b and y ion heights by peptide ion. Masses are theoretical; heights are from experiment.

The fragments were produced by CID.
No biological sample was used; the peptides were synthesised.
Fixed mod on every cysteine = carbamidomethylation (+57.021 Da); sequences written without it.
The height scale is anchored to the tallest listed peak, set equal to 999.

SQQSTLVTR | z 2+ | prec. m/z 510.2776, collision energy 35
175.119 30 y1
216.098 340 b2
276.167 180 y2
344.156 110 b3
375.235 190 y3
402.732 100 y7++
431.188 60 b4
466.762 50 y8++
488.319 160 y4
532.236 20 b5
589.367 140 y5
645.320 60 b6
676.399 470 y6
744.389 80 b7
804.457 999 y7
845.436 30 b8

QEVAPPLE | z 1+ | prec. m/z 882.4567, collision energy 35
358.197 60 y3
455.250 999 y4
525.267 10 b5
526.287 130 y5
625.356 20 y6
735.404 150 b7

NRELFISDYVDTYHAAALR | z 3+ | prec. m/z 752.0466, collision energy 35
271.151 26 b2
288.203 26 y2
319.690 158 y6++
330.677 26 b5++
359.240 79 y3
387.219 53 b6++
400.194 53 b3
401.222 105 y7++
430.277 237 y4
451.746 237 y8++
488.248 79 b8++
501.314 526 y5
509.259 131 y9++
513.278 131 b4
558.793 53 y10++
569.780 53 b9++
619.314 131 b10++
638.373 999 y6
640.325 342 y11++
660.346 237 b5
676.828 105 b11++
697.839 105 y12++
727.352 131 b12++
741.355 131 y13++
773.430 263 b6
797.897 53 y14++
801.437 289 y7
860.462 79 b7
871.431 79 y15++
877.413 289 b14++
902.484 184 y8
912.931 263 b15++
948.450 158 b16++
975.489 526 b8
983.968 105 b17++
992.494 53 y17++
1017.511 500 y9
1070.545 53 y18++
1116.580 158 y10
1138.553 210 b9
1237.621 105 b10
1352.648 131 b11
1616.759 53 b13

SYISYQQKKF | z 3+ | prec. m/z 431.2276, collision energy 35
251.103 190 b2
364.187 30 b3
421.232 40 y6++
422.276 40 y3
464.748 270 y7++
521.290 999 y8++
563.798 20 b9++
602.822 40 y9++

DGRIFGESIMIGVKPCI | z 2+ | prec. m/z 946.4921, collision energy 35
292.133 30 y2
329.157 10 b3
389.185 400 y3
442.241 30 b4
459.251 20 y8++
488.248 20 b9++
515.793 20 y9++
517.280 210 y4
553.769 10 b10++
559.309 20 y10++
589.309 30 b5
610.311 10 b11++
616.349 50 y5
638.821 50 b12++
652.341 20 y12++
673.370 140 y6
688.356 20 b13++
725.875 20 y13++
752.403 20 b14++
775.373 140 b7
782.417 20 y14++
786.454 100 y7
800.929 130 b15++
862.405 140 b8
880.945 320 b16++
888.979 759 y16++
917.495 230 y8
975.489 90 b9
1030.579 20 y9
1106.530 210 b10
1117.611 60 y10
1219.614 290 b11
1246.653 30 y11
1276.635 120 b12
1303.675 50 y12
1375.704 500 b13
1450.743 20 y13
1503.799 999 b14
1563.827 20 y14

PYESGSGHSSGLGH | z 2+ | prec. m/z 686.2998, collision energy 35
213.098 61 y2
261.123 244 b2
326.182 110 y3
347.667 49 y7++
383.204 24 y4
390.166 195 b3
408.170 24 b8++
470.236 85 y5
477.198 73 b4
491.720 85 y11++
495.202 37 b10++
534.219 24 b5
556.242 378 y12++
557.268 426 y6
580.254 244 b12++
608.765 280 b13++
621.251 73 b6
637.773 999 y13++
694.327 73 y7
751.348 280 y8
815.332 207 b8
838.380 85 y9
895.402 171 y10
902.364 110 b9
982.434 548 y11
989.396 49 b10
1046.417 49 b11
1111.476 390 y12
1159.501 451 b12
1216.523 256 b13

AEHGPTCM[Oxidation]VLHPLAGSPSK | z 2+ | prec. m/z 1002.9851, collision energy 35
331.198 100 y3
338.146 90 b3
395.167 140 b4
418.230 30 y4
447.246 10 y9++
475.251 90 y5
492.220 30 b5
500.205 10 b9++
503.788 10 y10++
546.288 130 y6
556.747 10 b10++
593.268 40 b6
625.276 30 b11++
626.840 80 y12++
659.372 60 y7
673.803 50 b12++
730.345 50 b13++
753.298 40 b7
756.425 799 y8
757.379 420 y14++
765.863 40 b14++
794.374 30 b15++
805.905 110 y15++
834.416 410 y16++
886.416 50 b17++
893.484 290 y9
900.334 90 b8
902.945 999 y17++
929.932 180 b18++
967.467 360 y18++
1105.636 70 y11
1112.486 210 b10
1249.545 480 b11
1252.672 60 y12
1459.682 60 b13
1530.719 70 b14
1587.741 20 b15
1610.803 80 y15
1667.824 60 y16
1674.773 40 b16
1804.883 30 y17

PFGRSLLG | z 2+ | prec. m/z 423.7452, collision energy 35
189.123 80 y2
245.128 160 b2
273.145 10 b5++
329.687 220 b6++
375.219 20 y7++
386.229 999 b7++
458.251 60 b4
545.341 30 y5
602.362 829 y6
658.367 260 b6
749.430 400 y7
771.451 20 b7